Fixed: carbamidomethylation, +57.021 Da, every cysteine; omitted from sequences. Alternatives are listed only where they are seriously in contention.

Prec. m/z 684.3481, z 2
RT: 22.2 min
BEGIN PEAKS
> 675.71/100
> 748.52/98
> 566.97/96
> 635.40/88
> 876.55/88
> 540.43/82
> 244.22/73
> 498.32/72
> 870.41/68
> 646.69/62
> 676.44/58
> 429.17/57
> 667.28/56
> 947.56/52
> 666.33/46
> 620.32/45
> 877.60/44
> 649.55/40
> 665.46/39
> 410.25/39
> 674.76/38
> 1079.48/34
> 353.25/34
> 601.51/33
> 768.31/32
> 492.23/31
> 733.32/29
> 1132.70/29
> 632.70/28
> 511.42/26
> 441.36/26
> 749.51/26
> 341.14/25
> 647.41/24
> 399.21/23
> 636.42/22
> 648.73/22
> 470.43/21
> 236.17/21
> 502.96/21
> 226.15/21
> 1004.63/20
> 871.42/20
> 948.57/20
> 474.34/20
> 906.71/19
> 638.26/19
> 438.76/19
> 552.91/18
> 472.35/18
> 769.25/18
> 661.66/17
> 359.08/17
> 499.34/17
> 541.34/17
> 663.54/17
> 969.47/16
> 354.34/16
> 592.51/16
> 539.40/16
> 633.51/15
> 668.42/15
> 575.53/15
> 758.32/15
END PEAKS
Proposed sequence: REIVHIQAGQCG
Confidence: 50%
Also possible: REIVHLQAGQCG (confidence 50%)
Fragment matches (best match): 236.17 [y2], 399.21 [b3], 438.76 [b7 2+], 470.43 [a4], 474.34 [b8 2+ or y5-H2O], 492.23 [y5], 498.32 [b4], 499.34 [b4 M+1], 502.96 [b9 2+], 566.97 [b10 2+], 620.32 [y6], 635.40 [b5], 636.42 [b5 M+1], 675.71 [parent-H2O 2+], 733.32 [y7], 748.52 [b6], 749.51 [b6 M+1], 870.41 [y8], 871.42 [y8 M+1], 876.55 [b7], 877.60 [b7 M+1], 947.56 [b8], 948.57 [b8 M+1], 969.47 [y9], 1004.63 [b9], 1132.70 [b10]

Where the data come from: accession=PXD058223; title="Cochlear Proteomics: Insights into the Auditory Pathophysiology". The sample was taken from Mus musculus. Sample details: strain: BALB/c; material: cochlea. The peptides result from digestion with trypsin. Instrument = LTQ Orbitrap Velos; fragmentation = CID. Fragments were measured at unit resolution, so match them within 0.5 m/z.